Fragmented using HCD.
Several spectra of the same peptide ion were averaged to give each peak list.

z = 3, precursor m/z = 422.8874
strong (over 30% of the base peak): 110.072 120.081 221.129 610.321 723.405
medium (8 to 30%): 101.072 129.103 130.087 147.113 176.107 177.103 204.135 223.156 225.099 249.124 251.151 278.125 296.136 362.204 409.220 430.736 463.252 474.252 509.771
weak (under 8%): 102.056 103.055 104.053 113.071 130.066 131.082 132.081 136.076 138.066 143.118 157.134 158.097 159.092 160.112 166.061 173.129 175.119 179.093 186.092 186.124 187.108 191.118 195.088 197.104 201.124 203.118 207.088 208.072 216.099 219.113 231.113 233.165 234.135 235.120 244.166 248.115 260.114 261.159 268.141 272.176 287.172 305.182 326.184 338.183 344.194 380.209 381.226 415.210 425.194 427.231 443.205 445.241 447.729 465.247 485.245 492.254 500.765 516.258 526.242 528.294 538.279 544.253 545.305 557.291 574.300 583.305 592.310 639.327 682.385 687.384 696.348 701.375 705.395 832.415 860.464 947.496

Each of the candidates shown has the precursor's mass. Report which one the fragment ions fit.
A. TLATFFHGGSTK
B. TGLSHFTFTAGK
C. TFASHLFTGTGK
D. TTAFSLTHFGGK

C

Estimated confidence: very strong, 99%
Fragment annotation: y1 (147.113) | y2 (204.135) | y3 (305.182) | y4 (362.204) | y5 (463.252) | y6 (610.321) | y7 (723.405) | y8 (860.464) | y8 2+ (430.736) | y9 (947.496) | y9 2+ (474.252) | y10 2+ (509.771) | y11 2+ (583.305) | b2 (249.124) | b5 (544.253) | y1-H2O (129.103) | y1-NH3 (130.087) | y2-H2O (186.124) | y2-NH3 (187.108) | y3-H2O (287.172) | y4-H2O (344.194) | y5-H2O (445.241) | y6-H2O (592.310) | y7-H2O (705.395) | y9-H2O 2+ (465.247) | y10-H2O 2+ (500.765) | y11-H2O 2+ (574.300) | b2-H2O (231.113) | b5-H2O (526.242) | b6-H2O (639.327) | a2 (221.129) | a5 (516.258) | FA-CO internal (191.118) | SH-CO internal (197.104) | SH-H2O internal (207.088) | GTG internal (216.099) | FA internal (219.113) | HL-CO internal (223.156) | SH internal (225.099) | LF-CO internal (233.165) | HL internal (251.151) | LF internal (261.159) | ASH-H2O internal (278.125) | ASH internal (296.136) | SHL internal (338.183) | ASHL internal (409.220) | FASH internal (443.205) | SHLF internal (485.245) | immonium H (110.072) | immonium F (120.081)